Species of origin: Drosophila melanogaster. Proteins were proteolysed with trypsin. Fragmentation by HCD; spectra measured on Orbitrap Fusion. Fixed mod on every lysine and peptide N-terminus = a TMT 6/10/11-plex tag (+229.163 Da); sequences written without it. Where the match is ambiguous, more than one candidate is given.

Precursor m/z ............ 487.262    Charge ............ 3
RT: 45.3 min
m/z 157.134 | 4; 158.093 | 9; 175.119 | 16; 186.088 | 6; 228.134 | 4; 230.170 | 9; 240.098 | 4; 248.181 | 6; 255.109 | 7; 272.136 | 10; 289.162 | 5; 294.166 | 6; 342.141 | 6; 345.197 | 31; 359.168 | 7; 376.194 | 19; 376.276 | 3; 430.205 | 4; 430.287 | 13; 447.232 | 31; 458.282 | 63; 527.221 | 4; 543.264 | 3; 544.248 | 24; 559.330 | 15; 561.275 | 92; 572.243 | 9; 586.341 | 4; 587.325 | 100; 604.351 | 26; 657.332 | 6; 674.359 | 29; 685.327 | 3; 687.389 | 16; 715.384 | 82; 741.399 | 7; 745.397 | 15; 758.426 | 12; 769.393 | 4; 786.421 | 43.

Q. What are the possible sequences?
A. DLEQALNASNR, probability 99%

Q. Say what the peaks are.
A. y1 = 175.119; y2 = 289.162; y3 = 376.194; y4 = 447.232; y5 = 561.275; y6 = 674.359; y7 = 745.397; b1 = 345.197; b2 = 458.282; b3 = 587.325; b4 = 715.384; b5 = 786.421; y1-17 = 158.093; y2-17 = 272.136; y3-17 = 359.168; y4-17 = 430.205; y5-18 = 543.264; y5-17 = 544.248; y6-17 = 657.332; b5-17 = 769.393; a2 = 430.287; a3 = 559.330; a4 = 687.389; a5 = 758.426; int. NA = 186.088; int. LN = 228.134; cleaved tag = 230.170